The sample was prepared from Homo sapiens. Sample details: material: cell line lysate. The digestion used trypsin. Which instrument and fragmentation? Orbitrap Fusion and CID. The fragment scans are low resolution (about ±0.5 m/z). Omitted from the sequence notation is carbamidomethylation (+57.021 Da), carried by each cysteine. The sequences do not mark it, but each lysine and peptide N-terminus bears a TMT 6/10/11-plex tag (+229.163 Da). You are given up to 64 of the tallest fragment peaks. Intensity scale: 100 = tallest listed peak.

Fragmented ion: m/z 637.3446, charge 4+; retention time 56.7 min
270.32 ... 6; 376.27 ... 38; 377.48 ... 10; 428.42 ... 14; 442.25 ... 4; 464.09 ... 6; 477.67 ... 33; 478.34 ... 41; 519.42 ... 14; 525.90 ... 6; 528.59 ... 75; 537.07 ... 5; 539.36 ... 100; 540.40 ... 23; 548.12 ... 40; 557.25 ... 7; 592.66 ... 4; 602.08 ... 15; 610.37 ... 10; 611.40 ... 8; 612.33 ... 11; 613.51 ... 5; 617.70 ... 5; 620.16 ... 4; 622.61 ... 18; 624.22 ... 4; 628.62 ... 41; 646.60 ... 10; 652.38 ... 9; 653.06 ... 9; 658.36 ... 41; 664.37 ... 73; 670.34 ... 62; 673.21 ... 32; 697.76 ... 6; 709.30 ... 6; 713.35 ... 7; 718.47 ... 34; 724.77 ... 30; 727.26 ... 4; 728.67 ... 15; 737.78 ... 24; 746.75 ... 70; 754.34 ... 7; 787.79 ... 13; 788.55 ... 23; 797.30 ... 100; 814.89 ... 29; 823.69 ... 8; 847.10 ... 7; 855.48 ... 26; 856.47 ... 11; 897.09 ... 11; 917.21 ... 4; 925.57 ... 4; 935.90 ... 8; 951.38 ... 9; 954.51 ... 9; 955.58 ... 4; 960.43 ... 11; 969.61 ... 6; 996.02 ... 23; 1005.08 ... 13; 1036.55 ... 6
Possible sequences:
* IVGLDQVTGMTETAFGSAYK (prob. 99%)
Modifications: only the fixed ones
Mass error: -0.4 ppm
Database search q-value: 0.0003
Protein match: Myosin-10 (MYH10, P35580)
Protein positions: 625-644
Species: Homo sapiens
Observed mass: 2545.349 Da
Ions assigned:
270.32 ... 6 = y2++; 376.27 ... 38 = y1; 377.48 ... 10 = unassigned; 428.42 ... 14 = b6++; 442.25 ... 4 = b2; 464.09 ... 6 = unassigned; 477.67 ... 33 = unassigned; 478.34 ... 41 = unassigned; 519.42 ... 14 = unassigned; 525.90 ... 6 = unassigned; 528.59 ... 75 = unassigned; 537.07 ... 5 = unassigned; 539.36 ... 100 = y2; 540.40 ... 23 = y2 13C; 548.12 ... 40 = unassigned; 557.25 ... 7 = unassigned; 592.66 ... 4 = unassigned; 602.08 ... 15 = y9++; 610.37 ... 10 = y3; 611.40 ... 8 = unassigned; 612.33 ... 11 = b4; 613.51 ... 5 = unassigned; 617.70 ... 5 = unassigned; 620.16 ... 4 = unassigned; 622.61 ... 18 = b10++; 624.22 ... 4 = unassigned; 628.62 ... 41 = unassigned; 646.60 ... 10 = unassigned; 652.38 ... 9 = y10++; 653.06 ... 9 = unassigned; 658.36 ... 41 = unassigned; 664.37 ... 73 = unassigned; 670.34 ... 62 = unassigned; 673.21 ... 32 = b11++; 697.76 ... 6 = unassigned; 709.30 ... 6 = unassigned; 713.35 ... 7 = unassigned; 718.47 ... 34 = unassigned; 724.77 ... 30 = unassigned; 727.26 ... 4 = b5; 728.67 ... 15 = b12-H2O++; 737.78 ... 24 = unassigned; 746.75 ... 70 = y12++; 754.34 ... 7 = y5; 787.79 ... 13 = b13++ or y13-H2O++; 788.55 ... 23 = unassigned; 797.30 ... 100 = y13++; 814.89 ... 29 = unassigned; 823.69 ... 8 = b14++; 847.10 ... 7 = unassigned; 855.48 ... 26 = b6; 856.47 ... 11 = b6 13C; 897.09 ... 11 = b15++; 917.21 ... 4 = unassigned; 925.57 ... 4 = b16++; 935.90 ... 8 = unassigned; 951.38 ... 9 = unassigned; 954.51 ... 9 = b7 or y7-H2O; 955.58 ... 4 = unassigned; 960.43 ... 11 = unassigned; 969.61 ... 6 = unassigned; 996.02 ... 23 = unassigned; 1005.08 ... 13 = unassigned; 1036.55 ... 6 = unassigned